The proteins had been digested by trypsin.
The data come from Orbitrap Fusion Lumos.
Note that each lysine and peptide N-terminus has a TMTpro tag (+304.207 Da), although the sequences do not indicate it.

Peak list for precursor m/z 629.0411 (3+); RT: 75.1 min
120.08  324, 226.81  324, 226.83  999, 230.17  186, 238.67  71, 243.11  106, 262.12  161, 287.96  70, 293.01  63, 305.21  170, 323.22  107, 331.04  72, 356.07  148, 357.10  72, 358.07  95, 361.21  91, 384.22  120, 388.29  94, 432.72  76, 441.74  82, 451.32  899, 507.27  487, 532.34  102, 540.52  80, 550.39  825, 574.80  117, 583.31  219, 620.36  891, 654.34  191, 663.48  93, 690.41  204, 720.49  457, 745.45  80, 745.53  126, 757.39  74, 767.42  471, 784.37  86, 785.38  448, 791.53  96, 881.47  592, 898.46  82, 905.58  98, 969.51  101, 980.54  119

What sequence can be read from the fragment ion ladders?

Taking the precursor at m/z 629.0411 with its charge of 3+, we get a neutral mass of 1884.101 Da.

The y ladder begins at 19.018 (water plus a proton) and is read from the C-terminus:
y1 451.32: +432.30 = K(+304.21)
y2 550.39: +99.07 = V
y3 663.48: +113.09 = L/I
y4 720.49: +57.01 = G
y5 791.53: +71.04 = A
y6 905.58: +114.05 = N
From the last y ion up to MH+: 979.53 = a stretch of undetermined residues

b ladder from the N-terminus, baseline proton = 1.007:
b2 507.27: +506.26 = a gap that may be D + S, after taking off the terminal +304.21 (this step gives no order)
b3 620.36: +113.09 = L/I
b4 767.42: +147.06 = F
b5 881.47: +114.05 = N
b6 980.54: +99.07 = V

From these steps alone: [506.26]LFNVNAGLVK. Mass does not tell L from I, so L stands for either.

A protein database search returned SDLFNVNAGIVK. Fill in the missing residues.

506.26 = (tmtpro)-SD (calculated 506.266)
The whole peptide comes to 1884.097 Da, against 1884.101 measured.

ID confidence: 99%
Peak assignments:
- 451.32: y1
- 550.39: y2
- 663.48: y3
- 720.49: y4
- 791.53: y5
- 905.58: y6
- 507.27: b2
- 620.36: b3
- 767.42: b4
- 881.47: b5
- 980.54: b6
- 243.11: NAG internal
- 262.12: FN internal
- 120.08: imm F
- 305.21: cleaved tag